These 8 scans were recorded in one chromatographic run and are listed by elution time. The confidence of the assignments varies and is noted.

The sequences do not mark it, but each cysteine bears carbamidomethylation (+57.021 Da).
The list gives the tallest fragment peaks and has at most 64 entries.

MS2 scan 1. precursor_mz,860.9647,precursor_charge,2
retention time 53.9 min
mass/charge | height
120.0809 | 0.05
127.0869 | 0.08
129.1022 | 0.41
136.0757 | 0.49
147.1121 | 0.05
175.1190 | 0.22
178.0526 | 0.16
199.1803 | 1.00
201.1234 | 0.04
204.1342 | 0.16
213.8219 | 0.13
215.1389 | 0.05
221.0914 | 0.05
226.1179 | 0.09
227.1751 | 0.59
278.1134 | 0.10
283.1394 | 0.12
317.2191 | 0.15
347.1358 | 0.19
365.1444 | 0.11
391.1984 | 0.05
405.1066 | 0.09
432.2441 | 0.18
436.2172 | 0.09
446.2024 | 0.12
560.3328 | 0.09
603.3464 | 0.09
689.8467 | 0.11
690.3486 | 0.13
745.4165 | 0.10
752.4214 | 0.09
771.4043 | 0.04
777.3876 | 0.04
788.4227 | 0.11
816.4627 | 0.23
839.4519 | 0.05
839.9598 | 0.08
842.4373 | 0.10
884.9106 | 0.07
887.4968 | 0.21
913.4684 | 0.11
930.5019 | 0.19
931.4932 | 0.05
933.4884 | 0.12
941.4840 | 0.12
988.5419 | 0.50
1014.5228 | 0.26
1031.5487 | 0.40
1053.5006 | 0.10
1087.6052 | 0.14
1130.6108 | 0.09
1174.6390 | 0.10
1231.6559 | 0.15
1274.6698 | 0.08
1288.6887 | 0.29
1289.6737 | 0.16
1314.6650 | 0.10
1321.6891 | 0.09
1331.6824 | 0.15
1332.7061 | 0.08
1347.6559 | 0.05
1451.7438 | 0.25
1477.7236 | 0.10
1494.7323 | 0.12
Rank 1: IIYGGSVTAANAK[+43.0058]DLGK, 0.85
Marked peaks:
- 199.1803: a2
- 227.1751: b2
- 136.0757: imm Y
- 129.1022: y1-H2O
- 1031.5487: y10
- 1014.5228: y10-NH3
- 930.5019: y9
- 432.2441: y4
- 1289.6737: b13
- 204.1342: y2
- 317.2191: y3
- 1331.6824: y14
- 1494.7323: y15
- 933.4884: b10
- 913.4684: y9-NH3
- 788.4227: y7
- 365.1444: int(YGGS)
- 1314.6650: y14-NH3
- 278.1134: int(YGG)
- 842.4373: y8-NH3
- 1477.7236: y15-NH3
- 1130.6108: y11
- 603.3464: y5
- 1274.6698: y13
- 391.1984: int(IYGG)
- 221.0914: int(YG)
- 147.1121: y1
- 201.1234: int(VT)
- 771.4043: y7-NH3

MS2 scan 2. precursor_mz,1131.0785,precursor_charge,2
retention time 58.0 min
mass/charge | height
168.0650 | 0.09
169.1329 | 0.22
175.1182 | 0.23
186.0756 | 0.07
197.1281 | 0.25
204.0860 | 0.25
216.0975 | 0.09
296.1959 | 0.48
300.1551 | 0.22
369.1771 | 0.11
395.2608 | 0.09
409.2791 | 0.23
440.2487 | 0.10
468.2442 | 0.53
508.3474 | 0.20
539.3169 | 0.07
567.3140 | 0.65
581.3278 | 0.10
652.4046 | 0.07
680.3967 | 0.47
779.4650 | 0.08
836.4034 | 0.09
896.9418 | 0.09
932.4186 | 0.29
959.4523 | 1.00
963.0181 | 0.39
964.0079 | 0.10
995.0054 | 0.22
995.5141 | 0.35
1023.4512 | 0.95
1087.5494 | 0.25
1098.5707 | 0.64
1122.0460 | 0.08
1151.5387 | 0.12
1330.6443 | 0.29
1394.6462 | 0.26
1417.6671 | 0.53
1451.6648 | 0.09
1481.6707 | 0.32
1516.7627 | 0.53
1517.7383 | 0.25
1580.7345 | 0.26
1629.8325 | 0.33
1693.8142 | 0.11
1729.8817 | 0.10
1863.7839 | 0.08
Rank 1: VGDPVVIVSGWKPGSGSTNTM[+15.9949]R selected as M+1, 0.70; else VGDPVVIVSGWKP[+15.9949]GSGSTNTMR selected as M+1, 0.15
Marked peaks (top candidate):
- 959.4523: y10-CH4SO
- 1023.4512: y10
- 567.3140: b6
- 1098.5707: p-CH4SO++
- 468.2442: b5
- 296.1959: int(PVV)
- 680.3967: b7
- 963.0181: y19-CH4SO++
- 995.5141: y19++ isotope
- 1629.8325: y16-CH4SO
- 1481.6707: y14
- 1330.6443: y13-CH4SO
- 1580.7345: y15
- 1394.6462: y13
- 1087.5494: y11-CH4SO
- 175.1182: y1
- 409.2791: int(PVVI)
- 995.0054: y19++
- 508.3474: int(PVVIV)
- 1151.5387: y11
- 1693.8142: y16
- 369.1771: b4
- 440.2487: a5
- 896.9418: y17++
- 779.4650: b8
- 1122.0460: p-NH3++
- 539.3169: a6
- 652.4046: a7

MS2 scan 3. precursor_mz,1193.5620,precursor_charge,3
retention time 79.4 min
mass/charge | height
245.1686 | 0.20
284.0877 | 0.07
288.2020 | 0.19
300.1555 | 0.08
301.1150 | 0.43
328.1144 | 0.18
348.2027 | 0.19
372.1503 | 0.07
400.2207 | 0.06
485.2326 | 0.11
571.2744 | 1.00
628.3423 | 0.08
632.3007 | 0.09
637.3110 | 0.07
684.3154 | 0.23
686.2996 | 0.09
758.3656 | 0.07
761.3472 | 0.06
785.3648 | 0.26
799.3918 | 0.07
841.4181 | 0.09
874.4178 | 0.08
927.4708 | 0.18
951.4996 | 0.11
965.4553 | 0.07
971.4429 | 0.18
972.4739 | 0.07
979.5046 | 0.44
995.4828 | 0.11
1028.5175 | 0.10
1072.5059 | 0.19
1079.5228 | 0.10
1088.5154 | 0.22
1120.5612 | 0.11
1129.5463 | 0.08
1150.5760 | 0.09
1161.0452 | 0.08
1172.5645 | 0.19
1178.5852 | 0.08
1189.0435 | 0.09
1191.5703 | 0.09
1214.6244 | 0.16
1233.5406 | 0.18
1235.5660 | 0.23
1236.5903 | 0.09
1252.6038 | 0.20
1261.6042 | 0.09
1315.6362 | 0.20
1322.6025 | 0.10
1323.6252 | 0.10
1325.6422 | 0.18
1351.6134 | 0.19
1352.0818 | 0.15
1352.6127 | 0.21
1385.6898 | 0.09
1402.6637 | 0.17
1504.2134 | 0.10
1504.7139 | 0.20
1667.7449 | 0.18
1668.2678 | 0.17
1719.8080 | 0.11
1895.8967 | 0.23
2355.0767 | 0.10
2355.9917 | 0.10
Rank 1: GQDLAFPLHPDWQVDYESYTWTKLDPDDPK selected as M+2, 0.90
Marked peaks:
- 571.2744: y5
- 979.5046: b9
- 301.1150: b3
- 1315.6362: y11
- 348.2027: int(PLH)
- 328.1144: int(DPD)
- 927.4708: y8
- 1214.6244: y10
- 485.2326: b5
- 1719.8080: b15
- 951.4996: a9
- 1028.5175: y9
- 686.2996: y6
- 632.3007: b6
- 1191.5703: b11
- 300.1555: int(DLA)
- 799.3918: y7
- 284.0877: b3-NH3

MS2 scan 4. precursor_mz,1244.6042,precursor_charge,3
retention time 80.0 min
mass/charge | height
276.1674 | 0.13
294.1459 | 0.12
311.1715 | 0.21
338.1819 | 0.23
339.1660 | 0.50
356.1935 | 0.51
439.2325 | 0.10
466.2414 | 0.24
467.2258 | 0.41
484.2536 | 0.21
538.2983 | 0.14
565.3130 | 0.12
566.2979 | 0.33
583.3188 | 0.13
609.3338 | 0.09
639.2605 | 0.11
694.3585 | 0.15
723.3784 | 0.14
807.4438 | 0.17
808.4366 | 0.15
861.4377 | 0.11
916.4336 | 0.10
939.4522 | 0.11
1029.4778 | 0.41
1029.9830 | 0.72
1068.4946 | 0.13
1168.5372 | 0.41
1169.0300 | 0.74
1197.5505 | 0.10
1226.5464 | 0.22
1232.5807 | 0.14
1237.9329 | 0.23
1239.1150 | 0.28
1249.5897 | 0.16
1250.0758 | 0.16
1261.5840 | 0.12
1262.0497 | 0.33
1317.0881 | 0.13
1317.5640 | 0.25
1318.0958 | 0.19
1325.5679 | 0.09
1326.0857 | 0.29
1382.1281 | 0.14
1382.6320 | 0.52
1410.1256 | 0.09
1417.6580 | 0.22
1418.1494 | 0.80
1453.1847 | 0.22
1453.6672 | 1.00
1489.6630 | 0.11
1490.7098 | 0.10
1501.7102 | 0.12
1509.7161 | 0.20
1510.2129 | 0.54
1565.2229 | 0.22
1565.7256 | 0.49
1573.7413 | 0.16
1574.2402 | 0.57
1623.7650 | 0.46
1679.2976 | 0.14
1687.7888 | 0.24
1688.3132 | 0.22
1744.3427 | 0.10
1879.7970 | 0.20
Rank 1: QNLQVQLAALQADYDN[+0.9840]LNARYEEESENASLYR selected as M+2, 0.55; else QNLQVQLAALQADYDNLN[+0.9840]ARYEEESENASLYR selected as M+2, 0.30
Marked peaks (top candidate):
- 1453.6672: y25++
- 1418.1494: y24++
- 1169.0300: y19++
- 1029.9830: y17++
- 1574.2402: y27++
- 1510.2129: y26++
- 1382.6320: y23++
- 356.1935: b3
- 339.1660: b3-NH3
- 1565.7256: y27-NH3++
- 1623.7650: y28++
- 467.2258: b4-NH3
- 1262.0497: y21++
- 566.2979: b5-NH3
- 1326.0857: y22++
- 1317.5640: y22-NH3++
- 466.2414: b4-H2O
- 1687.7888: y29++
- 1237.9329: p-H2O+++
- 338.1819: y2
- 1565.2229: y27-H2O++
- 1688.3132: b30-NH3++
- 1226.5464: y20++
- 484.2536: b4
- 807.4438: b7-NH3
- 694.3585: b6-NH3
- 723.3784: y6
- 1679.2976: y29-NH3++
- 538.2983: y4
- 1068.4946: y9
- 583.3188: b5
- 1317.0881: y22-H2O++
- 565.3130: b5-H2O
- 1501.7102: y26-NH3++
- 1489.6630: y12
- 939.4522: y8
- 1744.3427: y30++
- 1197.5505: y10
- 609.3338: y5

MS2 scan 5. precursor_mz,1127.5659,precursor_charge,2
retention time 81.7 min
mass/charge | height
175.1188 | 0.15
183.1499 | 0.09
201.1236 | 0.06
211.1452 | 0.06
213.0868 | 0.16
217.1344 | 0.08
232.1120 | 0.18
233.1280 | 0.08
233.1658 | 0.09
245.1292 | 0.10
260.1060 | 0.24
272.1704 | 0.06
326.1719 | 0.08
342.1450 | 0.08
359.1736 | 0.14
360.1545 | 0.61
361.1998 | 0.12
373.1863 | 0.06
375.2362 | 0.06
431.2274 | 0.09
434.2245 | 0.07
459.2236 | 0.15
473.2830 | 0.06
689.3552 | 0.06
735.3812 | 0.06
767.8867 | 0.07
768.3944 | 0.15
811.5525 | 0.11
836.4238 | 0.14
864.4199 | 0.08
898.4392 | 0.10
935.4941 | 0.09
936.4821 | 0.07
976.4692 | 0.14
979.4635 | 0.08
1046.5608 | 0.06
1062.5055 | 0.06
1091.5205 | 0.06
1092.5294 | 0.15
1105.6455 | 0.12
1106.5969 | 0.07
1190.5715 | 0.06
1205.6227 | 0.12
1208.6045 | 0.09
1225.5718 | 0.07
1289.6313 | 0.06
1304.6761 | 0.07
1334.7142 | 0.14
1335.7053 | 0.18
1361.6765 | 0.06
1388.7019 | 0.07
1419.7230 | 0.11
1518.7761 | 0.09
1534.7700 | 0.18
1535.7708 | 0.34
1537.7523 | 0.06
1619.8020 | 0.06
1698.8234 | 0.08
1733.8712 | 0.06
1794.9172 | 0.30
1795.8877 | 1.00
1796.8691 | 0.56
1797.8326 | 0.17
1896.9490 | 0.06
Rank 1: DPFVPYPTQCLVFSEGQLR selected as M+1, 0.65; else DPFVPYPTQ[+0.9840]CLVFSEGQLR, 0.25
Marked peaks (top candidate):
- 360.1545: b3
- 1535.7708: y13 isotope
- 1534.7700: y13
- 213.0868: b2
- 459.2236: b4
- 175.1188: y1
- 768.3944: y13++ isotope
- 836.4238: y7
- 431.2274: a4
- 1208.6045: y10
- 935.4941: y8
- 342.1450: b3-H2O
- 767.8867: y13++
- 473.2830: y4
- 689.3552: y6

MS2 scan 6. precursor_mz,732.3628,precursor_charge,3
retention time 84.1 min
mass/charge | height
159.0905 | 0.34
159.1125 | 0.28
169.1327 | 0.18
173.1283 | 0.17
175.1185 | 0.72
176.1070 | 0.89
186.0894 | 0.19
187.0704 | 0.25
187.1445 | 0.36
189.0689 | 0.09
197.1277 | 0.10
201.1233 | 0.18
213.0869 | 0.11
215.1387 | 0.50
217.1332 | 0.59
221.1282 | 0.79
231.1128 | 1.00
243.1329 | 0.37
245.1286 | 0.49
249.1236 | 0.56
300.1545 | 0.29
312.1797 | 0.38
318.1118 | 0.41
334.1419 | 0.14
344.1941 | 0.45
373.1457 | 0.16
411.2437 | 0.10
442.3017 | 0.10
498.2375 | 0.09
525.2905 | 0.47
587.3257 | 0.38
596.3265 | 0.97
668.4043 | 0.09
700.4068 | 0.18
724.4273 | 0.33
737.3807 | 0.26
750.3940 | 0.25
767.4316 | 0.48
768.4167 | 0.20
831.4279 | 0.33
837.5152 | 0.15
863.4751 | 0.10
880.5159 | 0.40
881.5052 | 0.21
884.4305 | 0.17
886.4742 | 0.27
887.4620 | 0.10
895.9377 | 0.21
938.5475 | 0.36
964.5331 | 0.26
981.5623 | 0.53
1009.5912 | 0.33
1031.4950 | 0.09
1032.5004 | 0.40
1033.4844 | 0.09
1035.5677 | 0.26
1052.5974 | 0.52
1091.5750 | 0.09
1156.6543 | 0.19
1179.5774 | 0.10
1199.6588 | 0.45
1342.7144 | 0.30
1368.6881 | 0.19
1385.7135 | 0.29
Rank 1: unidentified

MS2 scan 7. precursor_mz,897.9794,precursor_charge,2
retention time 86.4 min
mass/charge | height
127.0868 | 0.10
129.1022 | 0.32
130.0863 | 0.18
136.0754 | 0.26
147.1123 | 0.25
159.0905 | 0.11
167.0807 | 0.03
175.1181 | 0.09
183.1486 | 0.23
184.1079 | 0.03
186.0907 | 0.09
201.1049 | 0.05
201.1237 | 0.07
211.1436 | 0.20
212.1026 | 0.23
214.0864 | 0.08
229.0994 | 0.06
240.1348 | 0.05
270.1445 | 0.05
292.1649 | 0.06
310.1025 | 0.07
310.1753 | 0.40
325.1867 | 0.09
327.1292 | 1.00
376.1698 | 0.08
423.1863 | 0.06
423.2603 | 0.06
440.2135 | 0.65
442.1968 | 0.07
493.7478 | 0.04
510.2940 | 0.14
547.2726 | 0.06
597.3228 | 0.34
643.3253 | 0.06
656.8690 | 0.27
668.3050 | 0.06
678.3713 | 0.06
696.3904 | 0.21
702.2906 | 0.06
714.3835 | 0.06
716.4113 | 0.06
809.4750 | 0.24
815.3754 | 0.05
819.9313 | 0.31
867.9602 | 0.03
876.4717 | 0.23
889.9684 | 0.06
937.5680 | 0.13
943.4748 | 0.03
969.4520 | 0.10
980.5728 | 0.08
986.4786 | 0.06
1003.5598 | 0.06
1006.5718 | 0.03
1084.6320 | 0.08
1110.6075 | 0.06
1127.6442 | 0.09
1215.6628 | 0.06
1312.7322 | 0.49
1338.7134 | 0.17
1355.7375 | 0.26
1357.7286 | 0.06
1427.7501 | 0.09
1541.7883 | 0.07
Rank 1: LPNDPMFK[+43.0058]LVSSLYK, 0.90
Marked peaks:
- 327.1292: int(PND)
- 440.2135: b4
- 310.1753: y2
- 597.3228: y5
- 129.1022: y1-H2O
- 136.0754: imm Y
- 1355.7375: y11
- 147.1123: y1
- 809.4750: y7
- 212.1026: int(PN)
- 183.1486: a2
- 696.3904: y6
- 211.1436: b2
- 130.0863: y1-NH3
- 1338.7134: y11-NH3
- 510.2940: y4
- 969.4520: b8-NH3
- 325.1867: b3
- 1127.6442: y9
- 980.5728: y8
- 376.1698: int(PMF)
- 201.1237: int(SL)
- 986.4786: b8
- 702.2906: int(PNDPMF)
- 229.0994: int(PM)
- 678.3713: y11++
- 423.2603: y3
- 1110.6075: y9-NH3
- 292.1649: y2-H2O
- 668.3050: b6
- 547.2726: int(PMFK[+43.0058])
- 423.1863: b4-NH3
- 815.3754: b7
- 201.1049: int(PM-CO)
- 184.1079: int(PN-CO)

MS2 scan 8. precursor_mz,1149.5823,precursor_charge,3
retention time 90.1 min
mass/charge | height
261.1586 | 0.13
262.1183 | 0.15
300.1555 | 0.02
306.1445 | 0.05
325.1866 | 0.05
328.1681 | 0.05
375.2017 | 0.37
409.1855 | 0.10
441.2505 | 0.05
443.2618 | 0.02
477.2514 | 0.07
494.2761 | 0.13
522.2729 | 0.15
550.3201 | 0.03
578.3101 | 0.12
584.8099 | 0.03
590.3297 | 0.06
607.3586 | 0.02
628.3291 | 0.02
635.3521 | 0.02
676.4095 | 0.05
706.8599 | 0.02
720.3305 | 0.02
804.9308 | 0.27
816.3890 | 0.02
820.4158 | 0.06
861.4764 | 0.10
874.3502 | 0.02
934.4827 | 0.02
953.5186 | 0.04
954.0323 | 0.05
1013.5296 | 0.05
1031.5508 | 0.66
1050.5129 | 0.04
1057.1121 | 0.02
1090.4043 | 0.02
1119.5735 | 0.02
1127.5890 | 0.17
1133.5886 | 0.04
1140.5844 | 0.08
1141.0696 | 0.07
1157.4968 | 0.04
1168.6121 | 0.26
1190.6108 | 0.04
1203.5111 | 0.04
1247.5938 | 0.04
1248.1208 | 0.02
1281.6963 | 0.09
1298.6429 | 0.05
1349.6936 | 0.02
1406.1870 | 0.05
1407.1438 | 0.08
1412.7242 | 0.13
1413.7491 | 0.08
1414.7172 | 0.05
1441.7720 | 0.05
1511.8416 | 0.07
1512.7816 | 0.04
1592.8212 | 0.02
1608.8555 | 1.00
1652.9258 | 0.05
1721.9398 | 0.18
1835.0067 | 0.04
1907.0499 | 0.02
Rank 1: LFNFLSETDDNEDAIIPVMLHPEEAALVFR selected as M+1, 0.50; else LFNFLSETDDN[+0.9840]EDAIIPVMLHPEEAALVFR, 0.40
Marked peaks (top candidate):
- 1608.8555: y14
- 1031.5508: y9
- 375.2017: b3
- 804.9308: y14++
- 1168.6121: y10
- 1721.9398: y15
- 262.1183: int(FN)
- 522.2729: b4
- 261.1586: b2
- 494.2761: a4
- 1412.7242: y12
- 578.3101: int(PVMLH)
- 861.4764: y15++
- 409.1855: int(FNF)
- 1281.6963: y11
- 676.4095: y6
- 1406.1870: y25++
- 328.1681: int(PVM)
- 1013.5296: y9-H2O
- 441.2505: int(IPVM)
- 953.5186: y17++
- 1835.0067: y16
- 1247.5938: y22++
- 584.8099: y10++
- 706.8599: y12++
- 635.3521: b5
- 934.4827: y8
- 300.1555: int(DAI)
- 607.3586: a5

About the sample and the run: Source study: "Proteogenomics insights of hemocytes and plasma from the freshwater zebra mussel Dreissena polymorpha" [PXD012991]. The sample originates from Dreissena polymorpha. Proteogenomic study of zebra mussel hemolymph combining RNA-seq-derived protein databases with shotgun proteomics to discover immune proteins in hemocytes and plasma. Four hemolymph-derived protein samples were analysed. Proteolytic enzyme: trypsin. Spectrometer: Q Exactive.